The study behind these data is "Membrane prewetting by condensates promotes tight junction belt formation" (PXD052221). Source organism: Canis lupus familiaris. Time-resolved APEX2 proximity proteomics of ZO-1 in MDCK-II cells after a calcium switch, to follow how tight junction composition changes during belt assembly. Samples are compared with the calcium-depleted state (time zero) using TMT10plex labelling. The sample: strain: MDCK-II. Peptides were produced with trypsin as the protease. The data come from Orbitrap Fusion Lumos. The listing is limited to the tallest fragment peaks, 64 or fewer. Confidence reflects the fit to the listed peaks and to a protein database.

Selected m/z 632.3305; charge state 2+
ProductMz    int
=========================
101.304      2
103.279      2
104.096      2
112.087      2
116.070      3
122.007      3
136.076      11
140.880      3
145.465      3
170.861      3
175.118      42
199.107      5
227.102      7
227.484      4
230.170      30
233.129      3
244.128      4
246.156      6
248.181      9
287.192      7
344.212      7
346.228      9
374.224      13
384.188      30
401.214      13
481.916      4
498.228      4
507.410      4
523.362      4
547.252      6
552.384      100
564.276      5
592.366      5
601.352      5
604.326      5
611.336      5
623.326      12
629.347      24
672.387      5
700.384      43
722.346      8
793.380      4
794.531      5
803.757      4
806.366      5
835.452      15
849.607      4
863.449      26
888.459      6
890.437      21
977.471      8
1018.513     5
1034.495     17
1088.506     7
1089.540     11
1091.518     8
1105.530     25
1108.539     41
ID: [TMT6plex]-GSPASAYPER, almost certain, 99%
Modified residues: a TMT 6/10/11-plex tag on the N-terminus
Formula: C52[13C]4H87N14[15N]O18
Theoretical neutral mass: 1262.6458 Da
Bond coverage: 8 of 9
Order taken from the database: P8-E9
Fragment assignments: 175.118 is y1, 401.214 is y3, 564.276 is y4, 722.346 is y6, 793.380 is y7, 890.437 is y8, 977.471 is y9, 287.192 is b1, 374.224 is b2, 629.347 is b5, 700.384 is b6, 863.449 is b7, 1089.540 is b9, 384.188 is y3-NH3, 547.252 is y4-NH3, 611.336 is b5-H2O, 346.228 is a2, 601.352 is a5, 672.387 is a6, 835.452 is a7, 623.326 is parent-H2O²⁺, 199.107 is internal-PE-CO, 227.102 is internal-PE, 112.087 is imm. R-NH3, 136.076 is imm. Y, 230.170 is tag ion